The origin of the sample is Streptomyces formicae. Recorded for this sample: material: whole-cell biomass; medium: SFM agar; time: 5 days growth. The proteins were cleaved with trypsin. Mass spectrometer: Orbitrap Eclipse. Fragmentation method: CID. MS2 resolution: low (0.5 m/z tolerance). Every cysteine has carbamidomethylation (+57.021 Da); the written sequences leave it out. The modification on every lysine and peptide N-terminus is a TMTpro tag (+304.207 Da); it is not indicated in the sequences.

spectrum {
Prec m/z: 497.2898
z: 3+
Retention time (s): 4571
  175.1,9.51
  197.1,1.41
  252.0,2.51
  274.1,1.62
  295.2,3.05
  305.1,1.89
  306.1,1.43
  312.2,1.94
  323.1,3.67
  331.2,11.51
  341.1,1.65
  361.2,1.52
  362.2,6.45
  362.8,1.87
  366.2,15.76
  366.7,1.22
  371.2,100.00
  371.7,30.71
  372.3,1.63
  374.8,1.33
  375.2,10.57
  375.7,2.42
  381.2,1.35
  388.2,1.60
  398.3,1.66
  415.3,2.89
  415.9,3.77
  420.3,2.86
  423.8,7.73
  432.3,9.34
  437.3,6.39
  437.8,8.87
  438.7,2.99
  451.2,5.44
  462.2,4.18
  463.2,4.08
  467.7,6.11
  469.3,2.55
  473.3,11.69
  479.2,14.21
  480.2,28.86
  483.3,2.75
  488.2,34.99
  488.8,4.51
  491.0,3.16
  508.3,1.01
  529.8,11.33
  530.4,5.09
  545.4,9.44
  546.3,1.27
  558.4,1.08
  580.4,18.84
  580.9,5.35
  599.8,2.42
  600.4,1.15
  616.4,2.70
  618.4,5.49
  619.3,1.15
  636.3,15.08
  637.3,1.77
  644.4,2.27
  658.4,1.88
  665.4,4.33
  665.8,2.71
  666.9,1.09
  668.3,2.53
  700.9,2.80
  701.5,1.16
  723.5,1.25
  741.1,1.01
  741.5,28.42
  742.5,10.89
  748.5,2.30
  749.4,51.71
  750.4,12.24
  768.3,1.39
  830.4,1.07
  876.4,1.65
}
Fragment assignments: y1 +R 175.1 | y3 +GV 331.2 | y4 +T 432.3 | y5 +L 545.4 | y6 +V 644.4 | y7 +P 741.5 | y7^2 371.2 | b1 +D 420.3 | b3 +DT 636.3 | b4 +L 749.4 | b4^2 375.2 | b5^2 +P 423.8 | b6^2 +V 473.3 | b7^2 +L 529.8 | b8^2 +T 580.4 | b3-H2O 618.4 | b9-H2O^2 599.8 | y5 iso1 546.3 | b3-H2O iso1 619.3 | b3 iso1 637.3 | y7 iso1 742.5 | b4 iso1 750.4
Candidate peptides:
1. DDTLPVLTGVR: confident
Mods: only the fixed ones
Calculated mass: 1488.8472 Da
Share of listed intensity explained: 56%
Cleavages seen: 8 of 10
Measured neutral mass: 1488.848 Da
Stretches of unproven order: D2-T3, G9-V10